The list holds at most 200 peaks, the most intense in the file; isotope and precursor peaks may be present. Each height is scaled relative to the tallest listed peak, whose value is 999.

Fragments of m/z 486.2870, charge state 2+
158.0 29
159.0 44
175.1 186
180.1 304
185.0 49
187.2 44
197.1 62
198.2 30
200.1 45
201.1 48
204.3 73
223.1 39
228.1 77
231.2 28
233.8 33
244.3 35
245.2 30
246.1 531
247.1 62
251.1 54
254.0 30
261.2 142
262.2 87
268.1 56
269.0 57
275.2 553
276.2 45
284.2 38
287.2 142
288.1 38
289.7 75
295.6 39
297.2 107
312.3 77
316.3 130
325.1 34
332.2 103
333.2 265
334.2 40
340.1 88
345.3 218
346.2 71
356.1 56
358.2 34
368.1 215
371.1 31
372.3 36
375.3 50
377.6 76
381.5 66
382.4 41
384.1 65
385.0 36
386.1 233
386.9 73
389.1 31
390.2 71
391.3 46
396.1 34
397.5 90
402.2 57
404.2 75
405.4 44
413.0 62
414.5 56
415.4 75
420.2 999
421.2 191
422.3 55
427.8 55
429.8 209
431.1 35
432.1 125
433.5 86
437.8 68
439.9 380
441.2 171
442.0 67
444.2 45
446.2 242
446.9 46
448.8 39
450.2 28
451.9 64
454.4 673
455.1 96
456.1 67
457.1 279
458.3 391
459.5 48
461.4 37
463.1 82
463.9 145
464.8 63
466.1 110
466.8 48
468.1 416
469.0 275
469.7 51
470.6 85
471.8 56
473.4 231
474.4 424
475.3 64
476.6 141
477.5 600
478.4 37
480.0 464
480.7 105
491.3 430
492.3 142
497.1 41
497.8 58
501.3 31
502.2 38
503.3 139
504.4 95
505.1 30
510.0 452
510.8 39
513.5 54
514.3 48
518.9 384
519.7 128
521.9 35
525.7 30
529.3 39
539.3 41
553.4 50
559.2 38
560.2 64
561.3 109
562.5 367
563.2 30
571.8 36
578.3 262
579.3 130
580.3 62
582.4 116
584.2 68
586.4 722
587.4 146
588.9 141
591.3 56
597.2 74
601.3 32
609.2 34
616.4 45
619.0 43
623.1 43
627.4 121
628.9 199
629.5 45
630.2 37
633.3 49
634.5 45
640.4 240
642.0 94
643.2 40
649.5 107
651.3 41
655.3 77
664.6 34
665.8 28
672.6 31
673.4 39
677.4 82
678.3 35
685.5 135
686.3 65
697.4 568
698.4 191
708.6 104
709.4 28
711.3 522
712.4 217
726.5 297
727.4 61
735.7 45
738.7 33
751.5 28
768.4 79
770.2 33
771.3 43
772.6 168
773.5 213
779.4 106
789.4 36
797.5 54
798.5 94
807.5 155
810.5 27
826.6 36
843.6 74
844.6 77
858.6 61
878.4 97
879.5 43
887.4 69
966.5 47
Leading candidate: AGASVQLVAR [firm]
Modifications: none
Calculated monoisotopic mass: 970.5560 Da
Share of listed intensity explained: 19%
Order taken from the database: A1-G2
Interpreted peaks: 586.4 is y5, 477.5 is parent-H2O 2+, 246.1 is y2, 458.3 is y4, 726.5 is b8, 386.1 is b5, 345.3 is y3, 368.1 is b5-H2O, 175.1 is y1, 772.6 is y7, 587.4 is y5 isotope, 287.2 is b4, 685.5 is y6, 627.4 is b7, 779.4 is b9-H2O, 843.6 is y8, 686.3 is y6 isotope, 727.4 is b8 isotope, 797.5 is b9, 459.5 is y4 isotope, 200.1 is b3

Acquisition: Source species: Cutibacterium granulosum DSM 20700. Proteolysis: trypsin. MS instrument: Orbitrap Fusion Lumos | fragmentation: CID. Fragments were measured at unit resolution, so match them within 0.5 m/z.